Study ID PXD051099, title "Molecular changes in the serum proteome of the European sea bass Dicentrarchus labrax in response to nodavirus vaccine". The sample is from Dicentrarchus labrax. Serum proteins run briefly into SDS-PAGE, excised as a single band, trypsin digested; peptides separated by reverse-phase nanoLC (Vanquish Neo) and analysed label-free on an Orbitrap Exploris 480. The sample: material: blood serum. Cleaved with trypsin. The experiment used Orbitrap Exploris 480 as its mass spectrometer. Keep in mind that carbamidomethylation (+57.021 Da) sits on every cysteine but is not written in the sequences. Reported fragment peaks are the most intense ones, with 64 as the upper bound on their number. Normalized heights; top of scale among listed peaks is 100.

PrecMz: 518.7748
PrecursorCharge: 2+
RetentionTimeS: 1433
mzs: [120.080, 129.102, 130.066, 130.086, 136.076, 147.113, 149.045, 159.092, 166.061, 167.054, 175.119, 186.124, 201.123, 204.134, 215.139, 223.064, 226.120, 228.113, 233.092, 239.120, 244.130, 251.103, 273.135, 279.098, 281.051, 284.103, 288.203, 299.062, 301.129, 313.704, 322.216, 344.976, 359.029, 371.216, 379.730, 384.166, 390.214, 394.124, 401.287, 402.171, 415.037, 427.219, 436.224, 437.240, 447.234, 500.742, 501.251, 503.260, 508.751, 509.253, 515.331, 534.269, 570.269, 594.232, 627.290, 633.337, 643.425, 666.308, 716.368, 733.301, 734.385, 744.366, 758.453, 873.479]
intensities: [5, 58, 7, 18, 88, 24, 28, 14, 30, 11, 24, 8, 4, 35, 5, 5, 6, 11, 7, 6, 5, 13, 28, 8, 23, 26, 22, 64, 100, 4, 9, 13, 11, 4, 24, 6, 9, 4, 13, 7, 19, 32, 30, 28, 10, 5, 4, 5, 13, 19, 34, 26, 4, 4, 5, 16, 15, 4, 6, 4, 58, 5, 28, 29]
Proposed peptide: YDDKNIIR (prob. 99%)
Explained intensity: 29% | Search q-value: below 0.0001
Ions assigned:
immonium Y	136.08
y1	175.12
a2	251.10
b2	279.10
y2	288.20
y5-NH3^2+	313.70
y5^2+	322.22
y6-NH3^2+	371.22
y6^2+	379.73
b3	394.12
y3	401.29
y7^2+	437.24
y4	515.33
y5	643.43
y6	758.45
y7	873.48
Further peaks fit a co-eluting peptide: YHTVSGWGK, charge 2, m/z 517.76; its peaks: y1 147.11, y2 204.13, b2 301.13, y3 390.21, y4 447.23, y5 534.27, y6 633.34, y7 734.39